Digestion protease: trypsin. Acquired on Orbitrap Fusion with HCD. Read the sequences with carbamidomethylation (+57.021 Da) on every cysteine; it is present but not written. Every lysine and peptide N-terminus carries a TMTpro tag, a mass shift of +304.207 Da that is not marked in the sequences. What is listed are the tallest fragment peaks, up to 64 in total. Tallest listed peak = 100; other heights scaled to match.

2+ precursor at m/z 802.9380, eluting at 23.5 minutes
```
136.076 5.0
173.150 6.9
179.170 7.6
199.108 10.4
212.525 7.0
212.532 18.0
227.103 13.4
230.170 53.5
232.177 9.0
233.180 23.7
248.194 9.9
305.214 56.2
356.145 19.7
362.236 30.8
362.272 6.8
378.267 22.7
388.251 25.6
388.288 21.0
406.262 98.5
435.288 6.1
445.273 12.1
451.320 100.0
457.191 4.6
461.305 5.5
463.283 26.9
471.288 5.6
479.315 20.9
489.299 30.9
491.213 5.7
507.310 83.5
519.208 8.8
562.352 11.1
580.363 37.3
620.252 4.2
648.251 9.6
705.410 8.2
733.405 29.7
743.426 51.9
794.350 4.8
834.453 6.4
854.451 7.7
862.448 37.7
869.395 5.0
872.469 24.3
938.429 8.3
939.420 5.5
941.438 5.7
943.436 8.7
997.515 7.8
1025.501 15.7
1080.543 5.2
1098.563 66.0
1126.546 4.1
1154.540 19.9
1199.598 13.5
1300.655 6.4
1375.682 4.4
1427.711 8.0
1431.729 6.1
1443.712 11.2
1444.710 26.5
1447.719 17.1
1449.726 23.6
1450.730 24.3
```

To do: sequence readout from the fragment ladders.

Charge 2+ and m/z 802.9380 put the neutral mass of the precursor at 1603.861 Da.

Series: y; read from: C-terminus; start: water plus a proton (19.018):
y1 451.320: +432.302 = K(+304.21)
y2 580.363: +129.043 = E
y3 743.426: +163.063 = Y
y4 872.469: +129.043 = E
y6 1098.563: +226.094 = maybe E + P; order not shown
What is left from the last y ion to MH+: 506.31 = perhaps T + T, after taking off the terminal +304.21

From the N-terminus, the b series, with one proton (1.007) as its origin:
b1 406.262: +405.255 = T with the terminal +304.21
b2 507.310: +101.048 = T
b4 733.405: +226.095 = maybe E + P; order not shown
b5 862.448: +129.043 = E
From the final b ion to the whole peptide (MH+ minus water): 724.41 = a gap that this step does not resolve

Combined: TT[gap 226.095]EYEK. These steps give only the mass of each gap.

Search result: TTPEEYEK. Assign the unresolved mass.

PE weighs 226.095, for the gap of 226.095.
The peptide's calculated mass is 1603.859 Da.

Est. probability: 99%
Fragment matches:
- imm Y, 136.076
- TP internal, 199.108
- PE internal, 227.103
- cleaved tag, 305.214
- PEE internal, 356.145
- a_1, 378.267
- b_1, 406.262
- y_1, 451.320
- TPEE internal, 457.191
- a_2, 479.315
- b_2-H2O, 489.299
- b_2, 507.310
- PEEY internal, 519.208
- y_2-H2O, 562.352
- y_2, 580.363
- PEEYE internal, 648.251
- a_4, 705.410
- b_4, 733.405
- y_3, 743.426
- a_5, 834.453
- y_4-H2O, 854.451
- b_5, 862.448
- y_4, 872.469
- y_6-H2O, 1080.543
- y_6, 1098.563